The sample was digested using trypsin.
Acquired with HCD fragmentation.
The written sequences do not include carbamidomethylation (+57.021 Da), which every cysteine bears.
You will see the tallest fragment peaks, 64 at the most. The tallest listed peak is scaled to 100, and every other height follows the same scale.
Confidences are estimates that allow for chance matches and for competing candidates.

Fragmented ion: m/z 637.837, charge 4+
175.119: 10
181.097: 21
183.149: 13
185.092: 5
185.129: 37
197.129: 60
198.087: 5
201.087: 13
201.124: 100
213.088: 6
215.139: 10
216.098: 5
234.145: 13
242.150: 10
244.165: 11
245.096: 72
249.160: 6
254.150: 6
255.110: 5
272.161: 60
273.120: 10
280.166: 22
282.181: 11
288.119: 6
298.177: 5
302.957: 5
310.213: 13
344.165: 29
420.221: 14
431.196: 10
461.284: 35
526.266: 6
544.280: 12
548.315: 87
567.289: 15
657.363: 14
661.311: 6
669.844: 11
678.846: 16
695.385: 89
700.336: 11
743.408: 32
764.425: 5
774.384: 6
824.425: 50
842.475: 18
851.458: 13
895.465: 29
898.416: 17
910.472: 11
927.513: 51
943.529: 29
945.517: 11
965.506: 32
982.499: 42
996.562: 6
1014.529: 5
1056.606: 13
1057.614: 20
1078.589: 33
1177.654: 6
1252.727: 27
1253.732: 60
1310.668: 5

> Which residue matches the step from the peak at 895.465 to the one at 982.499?
Delta = 87.034; match: serine (S) (residue mass 87.032).

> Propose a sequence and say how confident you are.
{"PM[Oxidation]VSLLGSGRPTGSPLSAEFSGTRK": 0.99}

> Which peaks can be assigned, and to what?
y(6) 695.385
y(5) 548.315
b(2) 245.096
int(LSA) 272.161
y(7) 824.425
y(9) 982.499
y(4) 461.284
y(8) 895.465
b(3) 344.165
b(3)-CH4SO 280.166
b(2)-CH4SO 181.097
b(14)^2+ 678.846
b(6) 657.363
b(5) 544.280
b(14)-H2O^2+ 669.844
b(4) 431.196
int(LSA-H2O) 254.150
b(5)-H2O 526.266
int(SAE) 288.119
int(SPL) 298.177